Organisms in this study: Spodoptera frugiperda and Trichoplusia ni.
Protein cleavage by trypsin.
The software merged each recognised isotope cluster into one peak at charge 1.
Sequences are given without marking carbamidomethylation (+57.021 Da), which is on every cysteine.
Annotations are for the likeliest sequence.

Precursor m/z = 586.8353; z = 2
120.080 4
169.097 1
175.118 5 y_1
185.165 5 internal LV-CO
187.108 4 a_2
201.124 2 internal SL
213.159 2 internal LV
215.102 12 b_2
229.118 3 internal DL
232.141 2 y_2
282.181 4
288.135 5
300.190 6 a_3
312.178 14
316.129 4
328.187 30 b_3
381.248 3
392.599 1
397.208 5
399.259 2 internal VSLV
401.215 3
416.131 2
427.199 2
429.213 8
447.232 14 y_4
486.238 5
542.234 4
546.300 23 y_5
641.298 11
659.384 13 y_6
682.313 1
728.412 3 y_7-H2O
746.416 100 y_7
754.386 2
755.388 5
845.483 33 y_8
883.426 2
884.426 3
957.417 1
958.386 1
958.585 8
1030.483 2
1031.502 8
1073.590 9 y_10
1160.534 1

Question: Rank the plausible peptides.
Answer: VDLVSLVSQGR
Confidence: 99%
Alternatives: none in contention

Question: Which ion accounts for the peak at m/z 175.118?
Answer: The ion y_1 accounts for m/z 175.118: the last residue (R), charge 1+.